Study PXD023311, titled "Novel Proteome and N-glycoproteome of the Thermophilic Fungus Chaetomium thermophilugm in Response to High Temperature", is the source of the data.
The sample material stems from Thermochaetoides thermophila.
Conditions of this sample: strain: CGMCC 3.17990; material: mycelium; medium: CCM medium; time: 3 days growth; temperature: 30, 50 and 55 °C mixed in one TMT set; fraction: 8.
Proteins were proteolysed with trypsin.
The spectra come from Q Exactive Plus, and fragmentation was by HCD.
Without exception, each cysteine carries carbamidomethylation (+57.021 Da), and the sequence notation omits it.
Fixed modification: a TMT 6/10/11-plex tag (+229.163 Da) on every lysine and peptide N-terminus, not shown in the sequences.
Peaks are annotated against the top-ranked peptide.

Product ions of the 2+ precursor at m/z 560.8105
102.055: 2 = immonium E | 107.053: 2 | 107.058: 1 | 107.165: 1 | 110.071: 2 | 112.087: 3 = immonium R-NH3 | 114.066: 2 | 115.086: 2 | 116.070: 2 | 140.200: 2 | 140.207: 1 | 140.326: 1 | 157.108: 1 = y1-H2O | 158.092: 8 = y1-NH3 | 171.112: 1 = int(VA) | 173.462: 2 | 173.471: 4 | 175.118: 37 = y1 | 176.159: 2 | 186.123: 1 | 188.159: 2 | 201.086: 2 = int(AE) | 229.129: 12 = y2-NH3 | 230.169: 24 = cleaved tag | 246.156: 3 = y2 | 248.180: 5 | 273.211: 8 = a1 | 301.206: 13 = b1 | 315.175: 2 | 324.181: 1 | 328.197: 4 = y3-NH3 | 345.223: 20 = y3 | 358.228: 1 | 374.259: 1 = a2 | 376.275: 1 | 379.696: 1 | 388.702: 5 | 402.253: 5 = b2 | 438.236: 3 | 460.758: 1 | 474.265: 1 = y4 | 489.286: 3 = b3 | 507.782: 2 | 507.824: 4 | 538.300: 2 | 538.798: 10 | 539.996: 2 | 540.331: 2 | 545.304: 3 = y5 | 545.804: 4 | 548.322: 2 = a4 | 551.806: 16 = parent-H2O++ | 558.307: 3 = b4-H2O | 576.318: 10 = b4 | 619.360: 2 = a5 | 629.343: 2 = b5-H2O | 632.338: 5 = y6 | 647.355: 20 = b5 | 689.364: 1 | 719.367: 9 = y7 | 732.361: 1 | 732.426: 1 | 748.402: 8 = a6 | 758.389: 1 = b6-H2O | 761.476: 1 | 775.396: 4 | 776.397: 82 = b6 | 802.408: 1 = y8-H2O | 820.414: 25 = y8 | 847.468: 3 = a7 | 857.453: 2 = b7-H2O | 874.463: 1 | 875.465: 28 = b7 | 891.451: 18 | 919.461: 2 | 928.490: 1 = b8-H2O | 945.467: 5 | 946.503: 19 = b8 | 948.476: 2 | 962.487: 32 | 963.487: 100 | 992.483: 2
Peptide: ATSSAEVAR [99%]
Modifications: only the fixed ones
Mass error: -2.0 ppm
Backbone bonds with an ion: 8 of 8
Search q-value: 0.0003
Neutral mass: 1119.606 Da
Order not shown by the fragments: none